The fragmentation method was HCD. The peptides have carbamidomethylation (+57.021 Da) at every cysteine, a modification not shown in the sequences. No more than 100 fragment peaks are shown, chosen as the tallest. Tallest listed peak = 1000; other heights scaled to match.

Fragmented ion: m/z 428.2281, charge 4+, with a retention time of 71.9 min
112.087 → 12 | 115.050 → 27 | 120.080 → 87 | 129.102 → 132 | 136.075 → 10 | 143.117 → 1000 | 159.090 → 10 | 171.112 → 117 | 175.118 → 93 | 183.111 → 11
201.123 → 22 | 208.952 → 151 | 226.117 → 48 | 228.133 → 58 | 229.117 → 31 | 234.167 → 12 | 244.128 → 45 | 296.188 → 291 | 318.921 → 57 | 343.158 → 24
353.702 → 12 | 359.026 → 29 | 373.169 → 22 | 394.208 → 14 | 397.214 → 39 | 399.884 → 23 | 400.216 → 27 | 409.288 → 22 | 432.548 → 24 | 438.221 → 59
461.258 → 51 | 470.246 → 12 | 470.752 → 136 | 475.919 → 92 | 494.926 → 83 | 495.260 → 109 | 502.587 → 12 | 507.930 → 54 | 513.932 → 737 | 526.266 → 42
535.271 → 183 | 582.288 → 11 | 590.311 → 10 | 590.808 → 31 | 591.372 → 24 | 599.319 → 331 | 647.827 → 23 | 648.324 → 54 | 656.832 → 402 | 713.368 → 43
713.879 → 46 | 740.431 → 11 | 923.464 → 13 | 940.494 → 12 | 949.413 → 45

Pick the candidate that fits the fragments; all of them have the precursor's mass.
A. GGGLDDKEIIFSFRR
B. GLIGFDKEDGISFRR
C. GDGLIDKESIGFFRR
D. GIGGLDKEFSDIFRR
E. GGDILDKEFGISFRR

(D)

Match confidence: almost certain
Matched peaks: 143.117 = a(2), 513.932 = y(13)+++, 656.832 = y(10)++, 599.319 = y(9)++, 296.188 = y(4)++, 535.271 = y(8)++, 470.752 = y(7)++, 171.112 = b(2), 495.260 = y(12)+++ isotope, 175.118 = y(1), 475.919 = y(11)+++, 120.080 = immonium F, 494.926 = y(12)+++, 438.221 = y(10)+++, 228.133 = b(3), 648.324 = y(10)-NH3++, 461.258 = y(3)-NH3, 244.128 = internal DK, 713.368 = y(11)++, 526.266 = y(8)-H2O++, 397.214 = y(6)++, 590.808 = y(9)-NH3++, 229.117 = internal LD, 400.216 = y(9)+++ isotope, 115.050 = internal GG, 591.372 = y(4), 343.158 = internal GGLD, 399.884 = y(9)+++, 647.827 = y(10)-H2O++, 201.123 = internal LD-CO, 373.169 = internal DKE, 923.464 = y(7)-NH3, 112.087 = immonium R-NH3, 353.702 = y(5)++, 940.494 = y(7), 590.311 = y(9)-H2O++